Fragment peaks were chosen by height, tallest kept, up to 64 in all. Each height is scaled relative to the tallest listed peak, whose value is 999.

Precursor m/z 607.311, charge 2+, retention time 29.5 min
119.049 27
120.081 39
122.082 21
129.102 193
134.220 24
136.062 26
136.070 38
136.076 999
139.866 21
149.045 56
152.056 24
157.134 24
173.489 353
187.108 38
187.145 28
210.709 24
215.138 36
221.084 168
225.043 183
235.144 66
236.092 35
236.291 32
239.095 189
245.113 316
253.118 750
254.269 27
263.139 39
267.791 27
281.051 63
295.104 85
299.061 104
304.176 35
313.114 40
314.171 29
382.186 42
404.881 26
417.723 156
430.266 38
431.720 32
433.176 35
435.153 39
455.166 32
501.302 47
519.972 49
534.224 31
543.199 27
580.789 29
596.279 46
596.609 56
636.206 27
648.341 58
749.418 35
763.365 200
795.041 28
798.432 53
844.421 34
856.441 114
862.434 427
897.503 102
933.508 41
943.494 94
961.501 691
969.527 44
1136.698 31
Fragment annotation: 253.118 y2 | 430.266 b4 | 501.302 b5 | 648.341 b6 | 763.365 b7 | 382.186 b7^2 | 862.434 b8 | 431.720 b8^2 | 961.501 b9 | 798.432 b8-CH4SO | 844.421 b8-H2O | 897.503 b9-CH4SO | 943.494 b9-H2O | 933.508 a9 | 235.144 internal VY-CO | 263.139 internal VY | 314.171 internal DVV | 433.176 internal AM[+15.9949]DV | 435.153 internal TAM[+15.9949]D | 136.076 Y immonium
Interpretation: KTVTAM[+15.9949]DVVYA
Est. probability: 99%
Mods: oxidation on M6; Monoisotopic mass: 1212.6060 Da; Share of listed intensity explained: 56%; Organism: Homo sapiens; Observed mass: 1212.607 Da

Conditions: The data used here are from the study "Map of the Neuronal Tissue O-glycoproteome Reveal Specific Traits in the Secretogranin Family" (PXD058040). The sample was sourced from Homo sapiens. Recorded for this sample: strain: SH-SY5Y; material: conditioned culture medium (secretome); genotype: wild type; medium: serum-free RPMI. Proteolysis was carried out with trypsin. The peptide ions were fragmented by HCD; the mass spectrometer was Orbitrap Fusion.